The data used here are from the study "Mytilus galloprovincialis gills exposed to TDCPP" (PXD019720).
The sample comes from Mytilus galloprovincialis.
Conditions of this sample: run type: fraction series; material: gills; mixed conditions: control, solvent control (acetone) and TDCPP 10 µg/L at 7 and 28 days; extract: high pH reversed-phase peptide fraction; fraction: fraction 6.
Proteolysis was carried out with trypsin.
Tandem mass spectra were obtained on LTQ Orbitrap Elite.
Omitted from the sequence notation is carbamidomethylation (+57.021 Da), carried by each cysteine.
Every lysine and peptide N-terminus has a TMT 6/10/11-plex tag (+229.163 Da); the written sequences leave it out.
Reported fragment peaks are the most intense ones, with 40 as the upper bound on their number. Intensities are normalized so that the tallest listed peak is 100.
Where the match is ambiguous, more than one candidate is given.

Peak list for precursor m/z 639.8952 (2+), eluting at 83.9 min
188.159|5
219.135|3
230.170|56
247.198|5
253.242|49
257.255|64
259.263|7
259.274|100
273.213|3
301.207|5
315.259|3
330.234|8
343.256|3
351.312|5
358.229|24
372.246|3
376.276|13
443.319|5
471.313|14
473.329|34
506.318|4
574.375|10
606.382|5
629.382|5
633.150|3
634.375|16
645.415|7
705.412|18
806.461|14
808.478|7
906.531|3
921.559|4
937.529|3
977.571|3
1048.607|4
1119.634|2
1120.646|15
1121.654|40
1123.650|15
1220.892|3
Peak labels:
| m/z | ion |
|---|---|
| 376.276 | y1 +K |
| 473.329 | y2 +P |
| 574.375 | y3 +T |
| 645.415 | y4 +A |
| 808.478 | y5 +Y |
| 921.559 | y6 +L |
| 358.229 | b1 +Q |
| 471.313 | b2 +L |
| 634.375 | b3 +Y |
| 705.412 | b4 +A |
| 806.461 | b5 +T |
| 330.234 | a1 |
| 443.319 | a2 |
| 606.382 | a3 |
| 230.170 | tag ion |
Potential peptides:
1. QLYATPK | 0.99
Elemental formula: C54[13C]8H101N11[15N]2O15
Calculated mass: 1277.7749 Da
Share of listed intensity explained: 40%
Backbone bonds with an ion: 6 of 6
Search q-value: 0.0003
Precursor neutral mass: 1277.776 Da
Order not shown by the fragments: none